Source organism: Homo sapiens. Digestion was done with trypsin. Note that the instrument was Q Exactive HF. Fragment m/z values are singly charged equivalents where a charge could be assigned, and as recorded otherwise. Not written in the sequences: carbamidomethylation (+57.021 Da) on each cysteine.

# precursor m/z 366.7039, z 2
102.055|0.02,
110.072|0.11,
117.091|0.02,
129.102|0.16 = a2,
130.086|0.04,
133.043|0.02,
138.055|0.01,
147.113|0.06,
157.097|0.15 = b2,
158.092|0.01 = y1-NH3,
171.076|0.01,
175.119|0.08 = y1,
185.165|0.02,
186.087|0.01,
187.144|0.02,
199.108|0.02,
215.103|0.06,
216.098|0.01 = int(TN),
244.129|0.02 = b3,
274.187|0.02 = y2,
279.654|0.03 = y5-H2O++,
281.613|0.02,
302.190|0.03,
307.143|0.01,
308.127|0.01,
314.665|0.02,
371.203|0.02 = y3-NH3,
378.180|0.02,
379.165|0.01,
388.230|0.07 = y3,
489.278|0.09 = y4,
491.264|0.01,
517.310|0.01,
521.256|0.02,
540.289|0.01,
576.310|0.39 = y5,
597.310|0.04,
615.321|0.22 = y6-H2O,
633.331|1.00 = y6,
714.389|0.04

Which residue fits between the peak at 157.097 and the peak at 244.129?
Gap of 87.032 observed, consistent with residue mass 87.032 for serine (S).

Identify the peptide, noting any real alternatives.
VGSTNVR
Probability: 99%

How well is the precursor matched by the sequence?
theoretical_mz=366.7036; error=+0.9 ppm.

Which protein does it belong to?
Pyridoxal phosphate homeostasis protein (PLPBP, O94903), residues 235 to 241.